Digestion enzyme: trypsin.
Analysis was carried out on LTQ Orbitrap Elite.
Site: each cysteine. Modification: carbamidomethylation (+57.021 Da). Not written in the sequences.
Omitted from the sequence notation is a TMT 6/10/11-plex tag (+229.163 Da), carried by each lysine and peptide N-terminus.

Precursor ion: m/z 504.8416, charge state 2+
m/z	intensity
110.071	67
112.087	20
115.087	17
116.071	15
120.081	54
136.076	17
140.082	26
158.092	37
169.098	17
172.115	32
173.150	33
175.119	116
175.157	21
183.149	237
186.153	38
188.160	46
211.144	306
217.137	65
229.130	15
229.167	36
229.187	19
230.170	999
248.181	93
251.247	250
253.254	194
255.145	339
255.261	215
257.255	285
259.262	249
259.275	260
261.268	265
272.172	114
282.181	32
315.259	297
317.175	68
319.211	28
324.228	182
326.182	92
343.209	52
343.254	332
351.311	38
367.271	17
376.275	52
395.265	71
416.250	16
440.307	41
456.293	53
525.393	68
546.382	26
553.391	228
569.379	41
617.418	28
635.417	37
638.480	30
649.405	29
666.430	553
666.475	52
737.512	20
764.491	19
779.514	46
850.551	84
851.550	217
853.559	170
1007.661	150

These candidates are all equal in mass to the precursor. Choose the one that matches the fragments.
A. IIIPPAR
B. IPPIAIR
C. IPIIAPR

Select C (IPIIAPR). Count the b and y ions that match: 5 for A, 5 for B and 11 for C.

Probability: 0.99
Interpreted peaks:
ion	m/z
imm. R-NH3	112.087
y1-NH3	158.092
y1	175.119
tag ion	230.170
y2-NH3	255.145
y2	272.172
internal-IAP	282.181
a1	315.259
internal-PII	324.228
y3-NH3	326.182
y3	343.209
b1	343.254
internal-PIIA	395.265
b2	440.307
y4	456.293
a3	525.393
b3	553.391
y5	569.379
a4	638.480
y6-NH3	649.405
y6	666.430
b4	666.475
b5	737.512